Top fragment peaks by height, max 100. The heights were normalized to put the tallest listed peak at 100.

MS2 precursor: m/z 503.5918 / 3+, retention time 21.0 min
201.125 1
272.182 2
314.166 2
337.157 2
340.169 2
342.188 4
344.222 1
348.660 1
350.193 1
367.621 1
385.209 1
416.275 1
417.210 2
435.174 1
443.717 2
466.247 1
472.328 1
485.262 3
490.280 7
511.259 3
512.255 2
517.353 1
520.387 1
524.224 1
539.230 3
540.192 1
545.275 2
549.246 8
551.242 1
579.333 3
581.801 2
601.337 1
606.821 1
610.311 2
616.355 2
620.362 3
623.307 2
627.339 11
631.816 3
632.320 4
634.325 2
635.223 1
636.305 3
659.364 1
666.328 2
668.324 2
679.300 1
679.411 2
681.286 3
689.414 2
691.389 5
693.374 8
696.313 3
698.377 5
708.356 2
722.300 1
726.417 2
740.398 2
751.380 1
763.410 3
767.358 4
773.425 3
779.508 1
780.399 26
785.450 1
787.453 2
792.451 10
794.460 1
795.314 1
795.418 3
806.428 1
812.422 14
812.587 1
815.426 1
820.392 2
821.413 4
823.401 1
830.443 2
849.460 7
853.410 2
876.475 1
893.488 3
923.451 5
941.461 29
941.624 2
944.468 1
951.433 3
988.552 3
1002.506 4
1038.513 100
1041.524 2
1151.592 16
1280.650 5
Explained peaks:
201.125 a2
490.280 y4
549.246 PENAH internal
610.311 y5-NH3
627.339 y5
631.816 y11-H2O++
632.320 y11-NH3++
696.313 PENAHF internal
698.377 y6
812.422 y7
923.451 y8-H2O
941.461 y8
1038.513 y9
1151.592 y10
1280.650 y11
Leading candidate: EVELPENAHFAPR
Match confidence: 99%
Elemental formula: C67H101N19O21 | Intensity explained: 52%

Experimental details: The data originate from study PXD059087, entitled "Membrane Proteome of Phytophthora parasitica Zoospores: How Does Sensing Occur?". Taxon: Phytophthora nicotianae. Protein digestion was performed with trypsin. Instrument used: timsTOF Pro.